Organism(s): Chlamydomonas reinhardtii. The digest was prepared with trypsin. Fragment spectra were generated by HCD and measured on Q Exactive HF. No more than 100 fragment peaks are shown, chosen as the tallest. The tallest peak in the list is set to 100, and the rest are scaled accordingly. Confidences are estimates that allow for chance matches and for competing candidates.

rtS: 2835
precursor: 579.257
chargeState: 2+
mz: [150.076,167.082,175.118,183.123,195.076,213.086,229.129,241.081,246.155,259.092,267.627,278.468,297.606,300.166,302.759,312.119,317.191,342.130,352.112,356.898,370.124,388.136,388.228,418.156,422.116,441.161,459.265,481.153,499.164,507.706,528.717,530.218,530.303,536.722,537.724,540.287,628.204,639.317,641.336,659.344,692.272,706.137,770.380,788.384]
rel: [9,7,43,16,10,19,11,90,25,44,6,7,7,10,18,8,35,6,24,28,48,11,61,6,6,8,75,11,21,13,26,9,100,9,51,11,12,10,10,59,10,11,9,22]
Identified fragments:
y1: 175.118
y2: 246.155
y3: 317.191
y4: 388.228
y5: 459.265
y6: 530.303
y7: 659.344
y8: 788.384
b2: 241.081
b3: 370.124
b4: 499.164
b5: 628.204
y2-NH3: 229.129
y3-NH3: 300.166
y7-H2O: 641.336
y8-H2O: 770.380
b3-H2O: 352.112
b4-H2O: 481.153
a2: 213.086
a3: 342.130
int(EE): 259.092
int(EEE): 388.136
Best candidate: [Gln->pyro-Glu]-QEEEEAAAAAR, firm
Formula: C46H72N14O21
Calculated mass: 1156.4996 Da
Intensity explained: 72%
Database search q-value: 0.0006
From protein: Cation/H+ exchanger transmembrane domain-containing protein (CHLRE_05g234645v5, A0A2K3DSM2)
Location: 611-621
Measured neutral mass: 1156.499 Da
Residues whose order the peaks leave open: Q1-E2